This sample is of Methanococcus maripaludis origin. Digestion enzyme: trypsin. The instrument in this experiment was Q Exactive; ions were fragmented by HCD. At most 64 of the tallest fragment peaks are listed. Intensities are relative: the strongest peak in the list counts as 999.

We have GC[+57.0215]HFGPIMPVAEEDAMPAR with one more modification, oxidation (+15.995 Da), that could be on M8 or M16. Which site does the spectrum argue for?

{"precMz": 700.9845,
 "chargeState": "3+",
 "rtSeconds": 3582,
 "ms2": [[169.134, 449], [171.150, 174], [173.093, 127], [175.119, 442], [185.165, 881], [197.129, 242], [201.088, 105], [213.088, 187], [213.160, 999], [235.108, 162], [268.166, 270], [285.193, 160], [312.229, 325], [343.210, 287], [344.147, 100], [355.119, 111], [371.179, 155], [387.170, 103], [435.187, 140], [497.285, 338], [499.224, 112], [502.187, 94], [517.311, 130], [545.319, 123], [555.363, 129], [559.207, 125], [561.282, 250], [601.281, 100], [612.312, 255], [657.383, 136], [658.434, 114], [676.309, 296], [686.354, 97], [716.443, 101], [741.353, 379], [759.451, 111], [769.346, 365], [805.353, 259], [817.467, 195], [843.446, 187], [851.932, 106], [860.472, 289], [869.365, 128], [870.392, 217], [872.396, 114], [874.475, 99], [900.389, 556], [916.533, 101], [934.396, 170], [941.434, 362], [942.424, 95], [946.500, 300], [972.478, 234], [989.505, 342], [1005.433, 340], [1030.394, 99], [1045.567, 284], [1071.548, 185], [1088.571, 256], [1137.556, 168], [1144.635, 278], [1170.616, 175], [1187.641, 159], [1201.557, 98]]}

Ion(s) y_5 at 561.282, y_6 at 676.309 and y_9 at 1005.433: match for M16, no match for M8. The modified site is M16, giving GC[+57.0215]HFGPIMPVAEEDAM[+15.9949]PAR.

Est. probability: 99%
Fragment assignments: y_1 at 175.119; int GPI at 268.166; y_3 at 343.210; b_3 at 355.119; int AM[+15.9949]PA at 387.170; y_5-CH4SO at 497.285; b_9(2+) at 499.224; b_4 at 502.187; b_5 at 559.207; y_5 at 561.282; y_11(2+) at 601.281; y_6-CH4SO at 612.312; y_6 at 676.309; a_7 at 741.353; b_7 at 769.346; y_7 at 805.353; y_8-CH4SO at 870.392; a_8 at 872.396; b_8 at 900.389; y_8 at 934.396; y_9-CH4SO at 941.434; y_9 at 1005.433; y_11-CH4SO at 1137.556; y_11 at 1201.557